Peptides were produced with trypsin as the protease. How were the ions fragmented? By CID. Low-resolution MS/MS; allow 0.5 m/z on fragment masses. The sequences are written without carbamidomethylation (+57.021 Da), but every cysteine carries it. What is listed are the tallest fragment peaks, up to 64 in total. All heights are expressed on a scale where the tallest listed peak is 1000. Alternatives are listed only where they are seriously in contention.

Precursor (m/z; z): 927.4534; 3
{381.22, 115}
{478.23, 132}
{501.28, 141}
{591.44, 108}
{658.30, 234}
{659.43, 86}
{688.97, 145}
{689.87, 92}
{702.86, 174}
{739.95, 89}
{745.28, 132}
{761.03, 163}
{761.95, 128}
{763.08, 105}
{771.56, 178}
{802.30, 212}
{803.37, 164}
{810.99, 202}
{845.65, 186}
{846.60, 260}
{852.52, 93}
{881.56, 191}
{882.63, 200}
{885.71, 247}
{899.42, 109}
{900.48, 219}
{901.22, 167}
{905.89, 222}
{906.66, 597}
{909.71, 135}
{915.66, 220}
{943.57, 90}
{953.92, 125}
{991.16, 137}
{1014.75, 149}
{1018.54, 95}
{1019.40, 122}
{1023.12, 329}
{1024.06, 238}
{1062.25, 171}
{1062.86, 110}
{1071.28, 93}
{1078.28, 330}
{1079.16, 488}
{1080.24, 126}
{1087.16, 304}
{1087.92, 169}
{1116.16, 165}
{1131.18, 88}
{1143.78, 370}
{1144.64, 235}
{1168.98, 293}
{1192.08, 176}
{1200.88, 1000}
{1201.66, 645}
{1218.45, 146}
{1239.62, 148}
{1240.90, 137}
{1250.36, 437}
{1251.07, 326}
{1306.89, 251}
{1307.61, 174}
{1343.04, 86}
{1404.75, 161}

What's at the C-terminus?
Arginine, symbol R.

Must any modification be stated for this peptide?
Yes. To report: oxidation on M17.

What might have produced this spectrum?
PALVNLQCDIDHPTQSM[+15.9949]ADLAWLR
Probability: 99%

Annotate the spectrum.
381.22 b4+
478.23 b5-NH3+
591.44 b6-NH3+
658.30 y5+
659.43 y5+ 13C
688.97 b12++
702.86 y12++
771.56 y13++
885.71 y15++
1023.12 y17++
1062.25 b19++
1078.28 y9+ or y18-H2O++
1087.16 y18++
1143.78 y19++
1200.88 y20++
1239.62 b11+
1250.36 y21++
1306.89 y22++
1307.61 y11+
1404.75 y12+